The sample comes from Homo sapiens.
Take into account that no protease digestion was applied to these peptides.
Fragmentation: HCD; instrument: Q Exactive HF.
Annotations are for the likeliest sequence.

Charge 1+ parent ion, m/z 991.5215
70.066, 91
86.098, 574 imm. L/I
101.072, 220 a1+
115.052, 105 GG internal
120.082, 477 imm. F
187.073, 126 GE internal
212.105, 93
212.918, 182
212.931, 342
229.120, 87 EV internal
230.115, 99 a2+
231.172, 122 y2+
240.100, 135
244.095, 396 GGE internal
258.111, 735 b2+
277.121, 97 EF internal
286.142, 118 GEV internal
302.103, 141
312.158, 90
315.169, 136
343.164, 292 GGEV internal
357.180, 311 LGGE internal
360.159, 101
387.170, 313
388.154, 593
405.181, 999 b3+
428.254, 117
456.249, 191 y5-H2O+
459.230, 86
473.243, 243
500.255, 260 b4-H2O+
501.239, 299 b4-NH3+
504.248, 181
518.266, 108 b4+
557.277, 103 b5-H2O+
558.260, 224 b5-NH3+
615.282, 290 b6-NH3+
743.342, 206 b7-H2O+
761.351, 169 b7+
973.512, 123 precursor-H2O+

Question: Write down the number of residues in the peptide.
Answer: It contains 9 residues.

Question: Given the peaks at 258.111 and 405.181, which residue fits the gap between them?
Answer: The step is 147.070; phenylalanine (F) has residue mass 147.068 and matches it.

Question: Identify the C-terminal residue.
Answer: Leucine or isoleucine, written L/I.

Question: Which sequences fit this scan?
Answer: QEFLGGEVL (0.99)

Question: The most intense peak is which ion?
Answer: m/z 405.181 is due to b3+, that is, the first 3 residues (QEF), charge 1+.

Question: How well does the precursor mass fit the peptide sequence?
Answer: Using the theoretical m/z of 991.5095, one obtains an error of +12.1 ppm.

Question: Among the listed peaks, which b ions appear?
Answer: b2, b3, b4 and b7.